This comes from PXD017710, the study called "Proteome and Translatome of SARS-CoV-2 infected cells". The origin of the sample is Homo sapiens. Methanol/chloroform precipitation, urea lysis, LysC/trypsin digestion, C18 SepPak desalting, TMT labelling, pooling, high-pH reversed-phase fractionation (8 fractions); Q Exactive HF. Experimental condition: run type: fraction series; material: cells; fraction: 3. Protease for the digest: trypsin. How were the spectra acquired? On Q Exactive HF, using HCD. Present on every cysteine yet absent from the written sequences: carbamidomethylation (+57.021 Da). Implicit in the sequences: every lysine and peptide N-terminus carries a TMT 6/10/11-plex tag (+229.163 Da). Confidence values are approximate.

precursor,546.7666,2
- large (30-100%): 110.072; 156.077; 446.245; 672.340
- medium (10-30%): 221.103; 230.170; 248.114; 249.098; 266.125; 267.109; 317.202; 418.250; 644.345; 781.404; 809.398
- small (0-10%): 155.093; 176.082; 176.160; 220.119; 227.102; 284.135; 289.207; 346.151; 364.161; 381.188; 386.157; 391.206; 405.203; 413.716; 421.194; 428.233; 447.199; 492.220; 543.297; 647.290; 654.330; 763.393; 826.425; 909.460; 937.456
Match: SEPEHQH (firm)
Chemical formula: C43[13C]4H70N13[15N]O16; Calculated mass: 1091.5199 Da; Cleavages seen: 6 of 6; Source protein: Lysophosphatidylserine lipase ABHD12 (ABHD12, Q8N2K0); Order not shown by the fragments: none
Ion assignments: 156.077 is y1; 284.135 is y2; 421.194 is y3; 647.290 is y5; 317.202 is b1; 446.245 is b2; 543.297 is b3; 672.340 is b4; 809.398 is b5; 405.203 is b5 2+; 937.456 is b6; 266.125 is y2-H2O; 267.109 is y2-NH3; 428.233 is b2-H2O; 654.330 is b4-H2O; 289.207 is a1; 418.250 is a2; 644.345 is a4; 781.404 is a5; 909.460 is a6; 227.102 is int EP; 346.151 is int PEH-H2O; 364.161 is int PEH; 492.220 is int PEHQ; 110.072 is imm H; 230.170 is cleaved tag